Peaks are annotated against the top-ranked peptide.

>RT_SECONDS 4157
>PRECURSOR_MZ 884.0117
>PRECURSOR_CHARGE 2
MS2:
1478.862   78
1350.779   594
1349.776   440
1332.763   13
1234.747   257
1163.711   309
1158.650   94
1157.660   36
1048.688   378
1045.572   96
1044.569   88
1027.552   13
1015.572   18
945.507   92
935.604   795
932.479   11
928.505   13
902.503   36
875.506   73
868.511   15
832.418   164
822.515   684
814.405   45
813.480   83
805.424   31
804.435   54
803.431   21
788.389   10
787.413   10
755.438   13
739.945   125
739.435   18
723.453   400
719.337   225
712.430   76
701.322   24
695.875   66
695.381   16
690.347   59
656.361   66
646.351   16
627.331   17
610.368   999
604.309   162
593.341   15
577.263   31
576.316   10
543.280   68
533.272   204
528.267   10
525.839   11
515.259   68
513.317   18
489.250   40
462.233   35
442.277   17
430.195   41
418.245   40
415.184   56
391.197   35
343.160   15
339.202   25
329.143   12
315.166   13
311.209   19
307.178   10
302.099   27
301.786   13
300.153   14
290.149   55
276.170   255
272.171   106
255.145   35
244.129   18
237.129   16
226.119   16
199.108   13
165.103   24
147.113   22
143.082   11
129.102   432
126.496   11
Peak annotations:
272.171,y2
442.277,y4
513.317,y5
610.368,y6
723.453,y7
822.515,y8
935.604,y9
1048.688,y10
1163.711,y11
1234.747,y12
1349.776,y13
739.435,y14^2+
143.082,b2
290.149,b3
418.245,b4
533.272,b5
604.309,b6
719.337,b7
832.418,b8
945.507,b9
1044.569,b10
1157.660,b11
255.145,y2-17
593.341,y6-17
1332.763,y13-17
515.259,b5-18
701.322,b7-18
814.405,b8-18
1027.552,b10-17
576.316,a6
875.506,precursor-17^2+
226.119,PAG internal
244.129,KD internal
276.170,FK internal
300.153,ADI internal
302.099,DAD internal
315.166,KDA internal
339.202,IPAG internal
391.197,FKD internal
415.184,DADI internal
430.195,KDAD internal
462.233,AFKD internal
1045.572,b10 isotope
1350.779,y13 isotope
Leading candidate: AAFKDADIIVIPAGIPR (99%)
Modifications: none | Elemental formula: C82H135N21O22 | Monoisotopic mass: 1766.0091 Da | Mass error: -0.1 ppm | Explained intensity: 81% | Bond coverage: 13 of 16 | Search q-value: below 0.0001 | Taxon: Sordaria macrospora | Neutral mass: 1766.009 Da | Residues whose order the peaks leave open: G14-I15, P16-R17

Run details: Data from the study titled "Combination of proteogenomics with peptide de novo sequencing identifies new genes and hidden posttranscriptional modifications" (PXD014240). The material is from Sordaria macrospora. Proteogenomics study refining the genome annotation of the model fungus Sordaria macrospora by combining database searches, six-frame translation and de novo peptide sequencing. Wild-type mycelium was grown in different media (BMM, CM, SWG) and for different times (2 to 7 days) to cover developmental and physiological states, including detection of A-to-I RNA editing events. Experimental condition: strain: R19027 (wild type); genotype: wild type; genome: PRJNA391581; material: mycelium; time: 7 days; medium: BMM liquid medium; method: trypsin digestion, pH 8. Digested with trypsin.